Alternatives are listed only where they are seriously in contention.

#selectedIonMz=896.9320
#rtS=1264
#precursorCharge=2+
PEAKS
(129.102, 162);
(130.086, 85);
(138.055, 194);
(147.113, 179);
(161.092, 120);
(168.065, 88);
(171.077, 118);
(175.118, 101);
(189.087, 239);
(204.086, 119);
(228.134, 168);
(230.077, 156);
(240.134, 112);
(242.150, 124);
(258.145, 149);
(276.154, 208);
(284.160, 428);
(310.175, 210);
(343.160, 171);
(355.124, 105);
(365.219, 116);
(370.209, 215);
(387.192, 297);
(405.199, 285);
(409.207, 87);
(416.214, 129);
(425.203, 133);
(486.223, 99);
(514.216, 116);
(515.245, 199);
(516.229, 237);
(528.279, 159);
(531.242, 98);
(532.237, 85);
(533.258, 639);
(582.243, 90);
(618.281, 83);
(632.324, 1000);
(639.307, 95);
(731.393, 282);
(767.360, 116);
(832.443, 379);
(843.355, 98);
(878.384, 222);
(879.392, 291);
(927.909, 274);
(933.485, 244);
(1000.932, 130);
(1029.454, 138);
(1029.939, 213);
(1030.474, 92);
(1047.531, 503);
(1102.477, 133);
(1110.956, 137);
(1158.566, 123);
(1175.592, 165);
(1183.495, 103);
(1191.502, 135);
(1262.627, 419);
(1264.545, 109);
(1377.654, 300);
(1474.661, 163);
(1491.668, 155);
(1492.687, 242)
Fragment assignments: 147.11 is y1 +K, 276.15 is y2 +E, 405.20 is y3 +E, 533.26 is y4 +Q, 632.32 is y5 +V, 731.39 is y6 +V, 832.44 is y7 +T, 933.49 is y8 +T, 1047.53 is y9 +N, 1175.59 is y10 +Q, 1262.63 is y11 +S, 1377.65 is y12 +D, 189.09 is b2 +ST, 416.21 is b4 +LN, 531.24 is b5 +D, 618.28 is b6 +S, 129.10 is y1-H2O, 130.09 is y1-NH3, 258.15 is y2-H2O, 387.19 is y3-H2O, 515.25 is y4-H2O, 516.23 is y4-NH3, 1158.57 is y10-NH3, 1474.66 is y13-NH3, 171.08 is b2-H2O, 284.16 is b3-H2O, 514.22 is b5-NH3, 843.36 is b8-NH3, 161.09 is a2, 228.13 is internal-LN, 230.08 is internal-ND, 343.16 is internal-LND, 486.22 is internal-VQEE
Proposed peptides:
  STLNDSQNTTVVQEEK (99%)
Modifications: none
Formula: C72H121N21O32
Precursor mass error: +0.4 ppm
Neutral mass: 1791.849 Da

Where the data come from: Proteins were digested with trypsin. For these spectra the fragmentation method was HCD.